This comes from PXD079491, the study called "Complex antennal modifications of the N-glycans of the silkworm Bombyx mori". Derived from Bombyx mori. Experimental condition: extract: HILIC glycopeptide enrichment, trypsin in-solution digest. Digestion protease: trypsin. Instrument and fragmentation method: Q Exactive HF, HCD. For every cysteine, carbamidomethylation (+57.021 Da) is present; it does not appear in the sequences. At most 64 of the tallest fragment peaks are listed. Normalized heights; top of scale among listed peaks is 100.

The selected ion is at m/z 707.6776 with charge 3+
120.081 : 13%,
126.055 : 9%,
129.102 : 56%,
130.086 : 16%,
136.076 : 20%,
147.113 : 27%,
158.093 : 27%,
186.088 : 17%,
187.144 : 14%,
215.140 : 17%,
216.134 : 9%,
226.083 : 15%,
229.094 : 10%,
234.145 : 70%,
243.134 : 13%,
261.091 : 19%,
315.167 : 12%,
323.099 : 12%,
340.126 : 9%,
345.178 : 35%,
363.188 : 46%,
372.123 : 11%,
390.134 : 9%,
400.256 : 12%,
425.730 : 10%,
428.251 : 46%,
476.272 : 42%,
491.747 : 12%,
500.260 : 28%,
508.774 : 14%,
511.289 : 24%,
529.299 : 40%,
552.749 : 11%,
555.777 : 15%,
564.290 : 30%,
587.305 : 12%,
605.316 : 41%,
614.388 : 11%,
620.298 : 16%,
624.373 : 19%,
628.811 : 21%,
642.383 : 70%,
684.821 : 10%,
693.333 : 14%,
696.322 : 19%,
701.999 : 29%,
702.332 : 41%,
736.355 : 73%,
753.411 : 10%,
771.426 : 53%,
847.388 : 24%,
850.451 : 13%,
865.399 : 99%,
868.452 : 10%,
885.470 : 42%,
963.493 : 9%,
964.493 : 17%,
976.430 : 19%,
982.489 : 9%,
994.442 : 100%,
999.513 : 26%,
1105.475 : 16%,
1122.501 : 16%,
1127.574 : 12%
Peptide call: KGEITIENNQEEMEIESK
Reliability: near certain, 99%
PTMs: none; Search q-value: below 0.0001; Protein's organism: Bombyx mori; Residues the ladder does not order: K1-E3
Matched peaks: 129.102 [y1-H2O+] | 130.086 [y1-NH3+] | 147.113 [y1+] | 187.144 [int. IT-CO] | 215.140 [int. IT] | 216.134 [y2-H2O+] | 229.094 [int. NN] | 234.145 [y2+] | 243.134 [int. EI] | 261.091 [int. EM] | 315.167 [b3+] | 345.178 [y3-H2O+] | 363.188 [y3+] | 372.123 [int. EEM-H2O] | 390.134 [int. EEM] | 400.256 [a4+] | 428.251 [b4+] | 476.272 [y4+] | 491.747 [b9-NH3++] | 500.260 [b9++] | 511.289 [b5-H2O+] | 529.299 [b5+] | 552.749 [y9-H2O++] | 555.777 [b10-NH3++] | 564.290 [b10++] | 587.305 [y5-H2O+] | 605.316 [y5+] | 614.388 [a6+] | 620.298 [b11-NH3++] | 624.373 [b6-H2O+] | 628.811 [b11++] | 642.383 [b6+] | 684.821 [b12-NH3++] | 693.333 [b12++] | 701.999 [parent-NH3+++] | 702.332 [parent-NH3+++ 13C] | 736.355 [y6+] | 753.411 [b7-H2O+] | 771.426 [b7+] | 847.388 [y14++] | 865.399 [y7+] | 868.452 [b8-NH3+] | 885.470 [b8+] | 976.430 [y8-H2O+] | 982.489 [b9-NH3+] | 994.442 [y8+] | 999.513 [b9+] | 1105.475 [y9-NH3+] | 1122.501 [y9+] | 1127.574 [b10+]